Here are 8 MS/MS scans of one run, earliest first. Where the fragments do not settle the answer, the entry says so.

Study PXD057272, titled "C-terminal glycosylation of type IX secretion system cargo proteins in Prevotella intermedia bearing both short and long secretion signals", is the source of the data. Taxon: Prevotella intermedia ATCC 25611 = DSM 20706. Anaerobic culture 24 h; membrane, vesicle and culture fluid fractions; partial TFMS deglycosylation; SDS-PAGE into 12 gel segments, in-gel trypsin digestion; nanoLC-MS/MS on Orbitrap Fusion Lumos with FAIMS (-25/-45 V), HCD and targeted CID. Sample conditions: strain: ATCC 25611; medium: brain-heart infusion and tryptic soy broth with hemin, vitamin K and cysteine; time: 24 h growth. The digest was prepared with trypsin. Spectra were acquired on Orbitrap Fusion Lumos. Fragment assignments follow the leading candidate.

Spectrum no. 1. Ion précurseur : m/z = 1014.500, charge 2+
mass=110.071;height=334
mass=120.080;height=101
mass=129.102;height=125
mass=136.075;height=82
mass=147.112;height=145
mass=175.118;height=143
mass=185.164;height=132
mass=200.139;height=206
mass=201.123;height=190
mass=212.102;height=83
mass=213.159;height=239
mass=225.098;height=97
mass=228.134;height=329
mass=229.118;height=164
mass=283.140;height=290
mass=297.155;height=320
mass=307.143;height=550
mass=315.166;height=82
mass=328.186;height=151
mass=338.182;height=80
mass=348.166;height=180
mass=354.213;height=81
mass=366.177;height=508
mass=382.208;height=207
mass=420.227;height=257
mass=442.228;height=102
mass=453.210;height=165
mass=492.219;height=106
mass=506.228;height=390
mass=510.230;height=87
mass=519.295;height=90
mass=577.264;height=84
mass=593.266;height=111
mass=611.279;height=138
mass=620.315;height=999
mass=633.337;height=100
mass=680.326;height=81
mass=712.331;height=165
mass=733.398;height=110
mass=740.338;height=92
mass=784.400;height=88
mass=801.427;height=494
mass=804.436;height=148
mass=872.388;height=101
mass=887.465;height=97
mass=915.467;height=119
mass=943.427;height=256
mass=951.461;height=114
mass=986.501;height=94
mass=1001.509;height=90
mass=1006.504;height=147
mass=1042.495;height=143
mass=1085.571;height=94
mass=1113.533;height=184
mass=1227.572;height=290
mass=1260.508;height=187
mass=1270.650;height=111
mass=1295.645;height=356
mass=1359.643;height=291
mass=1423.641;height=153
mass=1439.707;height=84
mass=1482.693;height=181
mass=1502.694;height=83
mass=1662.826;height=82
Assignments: 147.112 -> y1, 307.143 -> y2, 420.227 -> y3, 519.295 -> y4, 633.337 -> y5, 801.427 -> y7, 915.467 -> y8, 986.501 -> y9, 1085.571 -> y10, 1270.650 -> y13, 1662.826 -> y17, 229.118 -> b2, 366.177 -> b3, 453.210 -> b4, 510.230 -> b5, 611.279 -> b6, 872.388 -> b9, 943.427 -> b10, 1042.495 -> b11, 1113.533 -> b12, 1227.572 -> b13, 129.102 -> y1-H2O, 784.400 -> y7-NH3, 348.166 -> b3-H2O, 492.219 -> b5-H2O, 593.266 -> b6-H2O, 740.338 -> b7-H2O, 201.123 -> a2, 338.182 -> a3, 185.164 -> int(VL-CO), 212.102 -> int(NP), 213.159 -> int(VL), 225.098 -> int(HS), 228.134 -> int(GAV), 283.140 -> int(ANP), 382.208 -> int(VANP), 110.071 -> imm(H), 120.080 -> imm(F)
Proposed sequence: DLHSGTFGGAVANPANVLC[Carbamidomethyl]K
Confidence in the match: 0.99
Alternative assignments: none close
Molecular formula: C87H138N26O28S
Neutral mass: 2026.985 Da

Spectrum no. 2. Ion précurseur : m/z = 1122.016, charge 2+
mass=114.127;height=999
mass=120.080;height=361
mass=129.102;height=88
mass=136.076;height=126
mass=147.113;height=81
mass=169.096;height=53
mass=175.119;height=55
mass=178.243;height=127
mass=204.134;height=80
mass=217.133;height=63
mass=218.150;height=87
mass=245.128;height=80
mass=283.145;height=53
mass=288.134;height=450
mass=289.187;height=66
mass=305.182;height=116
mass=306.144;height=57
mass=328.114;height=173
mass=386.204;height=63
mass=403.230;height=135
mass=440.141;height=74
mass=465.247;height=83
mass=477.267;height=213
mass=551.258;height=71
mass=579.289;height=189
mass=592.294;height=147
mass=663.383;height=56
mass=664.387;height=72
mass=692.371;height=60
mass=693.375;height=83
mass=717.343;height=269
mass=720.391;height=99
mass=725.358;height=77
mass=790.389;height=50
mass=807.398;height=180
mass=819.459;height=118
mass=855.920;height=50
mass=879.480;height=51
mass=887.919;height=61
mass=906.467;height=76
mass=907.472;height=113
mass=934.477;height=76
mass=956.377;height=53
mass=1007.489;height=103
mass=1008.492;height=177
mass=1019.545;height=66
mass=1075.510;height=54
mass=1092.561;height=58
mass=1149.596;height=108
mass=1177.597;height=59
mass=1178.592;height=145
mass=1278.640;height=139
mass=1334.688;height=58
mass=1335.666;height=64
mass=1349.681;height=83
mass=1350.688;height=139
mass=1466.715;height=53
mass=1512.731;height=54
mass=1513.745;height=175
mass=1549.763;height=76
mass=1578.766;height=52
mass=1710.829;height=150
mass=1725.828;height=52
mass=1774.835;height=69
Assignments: 147.113 -> y1, 204.134 -> y2, 305.182 -> y3, 477.267 -> y5, 592.294 -> y6, 720.391 -> y7, 819.459 -> y8, 934.477 -> y9, 1774.835 -> y16, 887.919 -> y16++, 306.144 -> b3, 129.102 -> y1-H2O, 1177.597 -> y11-H2O, 1278.640 -> y12-CH4SO, 1466.715 -> y14-CH4SO, 1710.829 -> y16-CH4SO, 855.920 -> y16-CH4SO++, 288.134 -> b3-H2O, 120.080 -> imm(F), 136.076 -> imm(Y)
Proposed sequence: GTFYPFSTM[Oxidation]NFDVKDTATGK
Confidence in the match: 0.99
Alternative assignments: none close
Molecular formula: C101H147N23O33S
Neutral mass: 2242.017 Da

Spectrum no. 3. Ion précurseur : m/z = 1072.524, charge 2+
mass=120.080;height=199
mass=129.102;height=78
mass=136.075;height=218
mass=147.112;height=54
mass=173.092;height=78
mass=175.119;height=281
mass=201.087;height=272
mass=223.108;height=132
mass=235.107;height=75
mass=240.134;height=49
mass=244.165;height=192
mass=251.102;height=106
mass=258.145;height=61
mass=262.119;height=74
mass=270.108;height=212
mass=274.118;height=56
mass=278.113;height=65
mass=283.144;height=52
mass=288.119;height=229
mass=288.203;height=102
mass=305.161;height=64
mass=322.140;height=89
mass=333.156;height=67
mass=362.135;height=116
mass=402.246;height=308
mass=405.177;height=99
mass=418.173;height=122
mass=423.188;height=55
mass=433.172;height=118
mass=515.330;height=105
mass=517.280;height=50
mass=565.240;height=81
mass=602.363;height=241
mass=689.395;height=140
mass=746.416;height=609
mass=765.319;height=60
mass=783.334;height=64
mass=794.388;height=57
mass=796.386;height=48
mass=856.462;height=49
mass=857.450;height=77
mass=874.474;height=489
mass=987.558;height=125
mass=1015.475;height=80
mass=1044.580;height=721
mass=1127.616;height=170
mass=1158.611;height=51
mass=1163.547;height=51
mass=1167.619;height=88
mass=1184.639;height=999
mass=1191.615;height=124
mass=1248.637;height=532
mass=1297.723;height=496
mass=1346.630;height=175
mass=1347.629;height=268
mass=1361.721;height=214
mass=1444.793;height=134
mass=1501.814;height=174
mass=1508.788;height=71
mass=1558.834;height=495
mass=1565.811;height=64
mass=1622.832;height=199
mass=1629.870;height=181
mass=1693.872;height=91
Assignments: 175.119 -> y1, 288.203 -> y2, 402.246 -> y3, 515.330 -> y4, 602.363 -> y5, 689.395 -> y6, 746.416 -> y7, 874.474 -> y8, 987.558 -> y9, 1044.580 -> y10, 1191.615 -> y11, 1248.637 -> y12, 1361.721 -> y13, 1508.788 -> y14, 1565.811 -> y15, 1622.832 -> y16, 1693.872 -> y17, 201.087 -> b2, 288.119 -> b3, 783.334 -> b8, 856.462 -> y8-H2O, 857.450 -> y8-NH3, 1127.616 -> y11-CH4SO, 1184.639 -> y12-CH4SO, 1297.723 -> y13-CH4SO, 1444.793 -> y14-CH4SO, 1501.814 -> y15-CH4SO, 1558.834 -> y16-CH4SO, 1629.870 -> y17-CH4SO, 270.108 -> b3-H2O, 433.172 -> b4-H2O, 765.319 -> b8-H2O, 173.092 -> a2, 223.108 -> int(SY-CO), 235.107 -> int(YA), 251.102 -> int(SY), 262.119 -> int(GGF), 322.140 -> int(SYA), 333.156 -> int(AGGF), 120.080 -> imm(F), 136.075 -> imm(Y)
Proposed sequence: AESYAGGFLGM[Oxidation]GLQGSSINIR
Confidence in the match: 0.99
Alternative assignments: none close
Molecular formula: C92H146N26O31S
Neutral mass: 2143.033 Da

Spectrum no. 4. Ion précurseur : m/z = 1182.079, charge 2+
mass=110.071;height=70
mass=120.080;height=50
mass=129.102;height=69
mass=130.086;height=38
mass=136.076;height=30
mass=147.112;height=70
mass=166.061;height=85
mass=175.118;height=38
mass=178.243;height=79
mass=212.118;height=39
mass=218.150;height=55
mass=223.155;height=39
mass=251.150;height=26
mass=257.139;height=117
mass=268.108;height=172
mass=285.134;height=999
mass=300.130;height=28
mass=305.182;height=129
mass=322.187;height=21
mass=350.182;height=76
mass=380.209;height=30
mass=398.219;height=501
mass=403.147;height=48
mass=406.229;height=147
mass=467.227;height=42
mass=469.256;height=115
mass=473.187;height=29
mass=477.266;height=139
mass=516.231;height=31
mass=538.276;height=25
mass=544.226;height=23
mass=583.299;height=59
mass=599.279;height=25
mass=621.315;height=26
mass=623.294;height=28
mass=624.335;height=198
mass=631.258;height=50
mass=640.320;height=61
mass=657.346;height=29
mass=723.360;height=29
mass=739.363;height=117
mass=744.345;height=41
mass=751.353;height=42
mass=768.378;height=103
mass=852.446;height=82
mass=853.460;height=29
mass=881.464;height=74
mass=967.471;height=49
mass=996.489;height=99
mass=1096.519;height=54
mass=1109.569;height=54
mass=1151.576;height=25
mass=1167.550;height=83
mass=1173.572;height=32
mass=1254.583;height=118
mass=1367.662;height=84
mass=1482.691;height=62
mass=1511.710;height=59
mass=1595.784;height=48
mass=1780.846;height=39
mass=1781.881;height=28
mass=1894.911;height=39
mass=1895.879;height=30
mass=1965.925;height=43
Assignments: 147.112 -> y1, 218.150 -> y2, 305.182 -> y3, 406.229 -> y4, 477.266 -> y5, 624.335 -> y6, 739.363 -> y7, 852.446 -> y8, 967.471 -> y9, 1096.519 -> y10, 1167.550 -> y11, 1254.583 -> y12, 1367.662 -> y13, 1482.691 -> y14, 1595.784 -> y15, 1780.846 -> y17, 1894.911 -> y18, 1965.925 -> y19, 285.134 -> b2, 398.219 -> b3, 469.256 -> b4, 583.299 -> b5, 640.320 -> b6, 768.378 -> b7, 881.464 -> b8, 996.489 -> b9, 1109.569 -> b10, 1511.710 -> b14, 129.102 -> y1-H2O, 130.086 -> y1-NH3, 380.209 -> b3-H2O, 623.294 -> b6-NH3, 751.353 -> b7-NH3, 257.139 -> a2, 1173.572 -> p-NH3++, 223.155 -> int(HI-CO), 251.150 -> int(HI), 300.130 -> int(NGQ), 322.187 -> int(HIA), 403.147 -> int(SAED), 473.187 -> int(EDID), 110.071 -> imm(H), 120.080 -> imm(F)
Proposed sequence: FHIANGQLDLSAEDIDFATSAK
Confidence in the match: 0.99
Alternative assignments: none close
Molecular formula: C104H159N27O36
Neutral mass: 2362.143 Da

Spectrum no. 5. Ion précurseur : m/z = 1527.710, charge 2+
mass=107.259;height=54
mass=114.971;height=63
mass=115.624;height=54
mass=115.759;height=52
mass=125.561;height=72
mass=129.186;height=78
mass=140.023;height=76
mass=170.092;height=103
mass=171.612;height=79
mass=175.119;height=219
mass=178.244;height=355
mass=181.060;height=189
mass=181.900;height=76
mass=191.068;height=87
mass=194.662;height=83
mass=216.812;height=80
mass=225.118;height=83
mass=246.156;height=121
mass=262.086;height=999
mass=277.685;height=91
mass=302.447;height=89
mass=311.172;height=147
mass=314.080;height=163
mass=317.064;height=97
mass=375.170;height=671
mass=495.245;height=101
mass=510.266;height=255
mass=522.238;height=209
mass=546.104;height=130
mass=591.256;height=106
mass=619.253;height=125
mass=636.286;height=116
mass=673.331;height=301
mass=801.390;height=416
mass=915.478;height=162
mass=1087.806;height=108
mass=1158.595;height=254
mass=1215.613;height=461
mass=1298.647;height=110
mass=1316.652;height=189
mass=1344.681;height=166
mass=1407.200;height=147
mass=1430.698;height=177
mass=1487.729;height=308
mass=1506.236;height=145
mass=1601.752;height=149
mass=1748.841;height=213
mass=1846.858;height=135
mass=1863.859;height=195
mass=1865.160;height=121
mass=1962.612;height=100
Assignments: 175.119 -> y1, 246.156 -> y2, 510.266 -> y4, 673.331 -> y5, 801.390 -> y6, 1158.595 -> y9, 1215.613 -> y10, 1316.652 -> y11, 1430.698 -> y12, 1487.729 -> y13, 1748.841 -> y15, 1863.859 -> y16, 262.086 -> b2, 375.170 -> b3, 522.238 -> b4, 636.286 -> b5, 1298.647 -> y11-H2O, 1846.858 -> y16-NH3, 311.172 -> b3-CH4SO, 619.253 -> b5-NH3
Proposed sequence: NM[Oxidation]LFNPEESIDFNGNTGPFIQYTYAR
Confidence in the match: 0.90
Alternative assignments: none close
Molecular formula: C137H196N34O44S
Neutral mass: 3053.405 Da

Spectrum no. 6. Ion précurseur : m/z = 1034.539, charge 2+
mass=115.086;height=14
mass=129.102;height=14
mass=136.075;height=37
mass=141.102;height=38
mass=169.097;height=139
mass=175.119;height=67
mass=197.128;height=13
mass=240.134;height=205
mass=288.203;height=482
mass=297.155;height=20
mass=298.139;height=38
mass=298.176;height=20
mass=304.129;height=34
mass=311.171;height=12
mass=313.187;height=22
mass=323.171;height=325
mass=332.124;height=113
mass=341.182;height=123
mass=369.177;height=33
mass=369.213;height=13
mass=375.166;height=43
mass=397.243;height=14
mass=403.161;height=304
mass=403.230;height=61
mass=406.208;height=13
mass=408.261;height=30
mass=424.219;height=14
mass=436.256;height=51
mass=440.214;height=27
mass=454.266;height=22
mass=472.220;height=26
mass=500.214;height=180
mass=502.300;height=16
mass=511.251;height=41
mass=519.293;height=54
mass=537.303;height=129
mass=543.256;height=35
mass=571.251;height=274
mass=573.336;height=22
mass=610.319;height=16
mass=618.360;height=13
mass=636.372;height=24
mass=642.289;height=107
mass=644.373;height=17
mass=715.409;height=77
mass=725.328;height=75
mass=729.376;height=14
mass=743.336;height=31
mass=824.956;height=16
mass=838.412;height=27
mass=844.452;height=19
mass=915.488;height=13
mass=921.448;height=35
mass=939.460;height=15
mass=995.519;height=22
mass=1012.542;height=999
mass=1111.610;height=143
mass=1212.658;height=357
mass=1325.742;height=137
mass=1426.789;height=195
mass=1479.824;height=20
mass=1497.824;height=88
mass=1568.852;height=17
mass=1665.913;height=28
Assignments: 175.119 -> y1, 288.203 -> y2, 403.230 -> y3, 502.300 -> y4, 573.336 -> y5, 644.373 -> y6, 715.409 -> y7, 844.452 -> y8, 915.488 -> y9, 1012.542 -> y10, 1111.610 -> y11, 1212.658 -> y12, 1325.742 -> y13, 1426.789 -> y14, 1497.824 -> y15, 1568.852 -> y16, 1665.913 -> y17, 332.124 -> b3, 403.161 -> b4, 500.214 -> b5, 571.251 -> b6, 642.289 -> b7, 743.336 -> b8, 995.519 -> y10-NH3, 1479.824 -> y15-H2O, 824.956 -> y17-NH3++, 725.328 -> b8-H2O, 838.412 -> b9-H2O, 939.460 -> b10-H2O, 304.129 -> a3, 375.166 -> a4, 472.220 -> a5, 543.256 -> a6, 141.102 -> int(AP-CO), 169.097 -> int(AP), 197.128 -> int(VP), 240.134 -> int(APA), 298.139 -> int(PAE), 298.176 -> int(TVP), 311.171 -> int(APAA), 313.187 -> int(AAAV), 341.182 -> int(PAAT), 369.177 -> int(PAEA), 369.213 -> int(TVPA), 440.214 -> int(PAEAA), 454.266 -> int(PAATI), 511.251 -> int(PAEAAA), 136.075 -> imm(Y)
Proposed sequence: [Gln->pyro-Glu]-QGYAPAATITVPAEAAAVDLR
Confidence in the match: 0.99
Alternative assignments: none close
Molecular formula: C92H146N24O30
Neutral mass: 2067.063 Da

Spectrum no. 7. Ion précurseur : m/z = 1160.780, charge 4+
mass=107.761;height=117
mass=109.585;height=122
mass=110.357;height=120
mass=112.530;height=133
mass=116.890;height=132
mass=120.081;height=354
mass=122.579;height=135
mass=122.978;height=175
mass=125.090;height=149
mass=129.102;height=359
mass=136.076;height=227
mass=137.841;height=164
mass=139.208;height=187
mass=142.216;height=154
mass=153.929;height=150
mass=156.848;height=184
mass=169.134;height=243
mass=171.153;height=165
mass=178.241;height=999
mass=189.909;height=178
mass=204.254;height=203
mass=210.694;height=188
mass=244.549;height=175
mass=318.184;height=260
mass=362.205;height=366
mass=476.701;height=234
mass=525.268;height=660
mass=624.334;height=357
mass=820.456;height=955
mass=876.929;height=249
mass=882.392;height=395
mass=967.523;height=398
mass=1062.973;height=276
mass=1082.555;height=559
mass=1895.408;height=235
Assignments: 362.205 -> y4, 525.268 -> y5, 624.334 -> y6, 820.456 -> y8, 967.523 -> y9, 1082.555 -> y10, 882.392 -> b14++, 1062.973 -> b17++, 129.102 -> y1-H2O, 120.081 -> imm(F), 136.076 -> imm(Y)
Proposed sequence: VDKPNC[Carbamidomethyl]RPEEVYEM[Oxidation]VFDLM[Oxidation]C[Carbamidomethyl]DLNATEEQLDFPVVYGSAK
Confidence in the match: 0.60
Alternative assignments: none close
Neutral mass: 4639.091 Da

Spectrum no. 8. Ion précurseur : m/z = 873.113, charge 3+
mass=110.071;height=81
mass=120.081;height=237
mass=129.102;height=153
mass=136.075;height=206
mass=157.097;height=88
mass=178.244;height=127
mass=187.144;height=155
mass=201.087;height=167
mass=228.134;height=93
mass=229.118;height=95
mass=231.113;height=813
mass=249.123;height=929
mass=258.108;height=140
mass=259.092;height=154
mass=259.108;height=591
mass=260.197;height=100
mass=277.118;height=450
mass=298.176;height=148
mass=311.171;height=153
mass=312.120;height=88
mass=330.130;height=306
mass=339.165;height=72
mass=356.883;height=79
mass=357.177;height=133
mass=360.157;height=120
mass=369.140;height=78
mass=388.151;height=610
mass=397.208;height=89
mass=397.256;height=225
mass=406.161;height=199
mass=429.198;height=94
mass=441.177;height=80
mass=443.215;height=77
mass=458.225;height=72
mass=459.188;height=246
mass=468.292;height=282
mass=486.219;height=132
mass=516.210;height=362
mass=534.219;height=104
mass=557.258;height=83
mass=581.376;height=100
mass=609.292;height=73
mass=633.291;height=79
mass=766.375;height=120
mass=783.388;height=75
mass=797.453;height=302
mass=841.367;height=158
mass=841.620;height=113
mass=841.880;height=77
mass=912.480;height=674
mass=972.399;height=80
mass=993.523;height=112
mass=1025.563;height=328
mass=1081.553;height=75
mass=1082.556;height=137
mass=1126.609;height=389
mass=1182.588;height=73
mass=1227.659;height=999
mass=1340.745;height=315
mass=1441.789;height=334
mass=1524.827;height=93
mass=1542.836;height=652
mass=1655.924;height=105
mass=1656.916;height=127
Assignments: 260.197 -> y2, 397.256 -> y3, 468.292 -> y4, 581.376 -> y5, 797.453 -> y7, 912.480 -> y8, 1025.563 -> y9, 1126.609 -> y10, 1227.659 -> y11, 1340.745 -> y12, 1441.789 -> y13, 1542.836 -> y14, 1655.924 -> y15, 277.118 -> b2, 406.161 -> b3, 534.219 -> b5, 633.291 -> b6, 129.102 -> y1-H2O, 1524.827 -> y14-H2O, 259.108 -> b2-H2O, 388.151 -> b3-H2O, 459.188 -> b4-H2O, 516.210 -> b5-H2O, 249.123 -> a2, 157.097 -> int(GV), 201.087 -> int(EA), 228.134 -> int(AGV), 229.118 -> int(VE), 258.108 -> int(EAG), 259.092 -> int(EE), 312.120 -> int(EEA-H2O), 330.130 -> int(EEA), 357.177 -> int(EAGV), 429.198 -> int(VEEA), 443.215 -> int(EEAI), 110.071 -> imm(H), 120.081 -> imm(F), 1656.916 -> y15 13C
Proposed sequence: EFEAGVEEAITTLTTIDSEIAHLK
Confidence in the match: 0.99
Alternative assignments: none close
Molecular formula: C115H185N27O42
Neutral mass: 2616.317 Da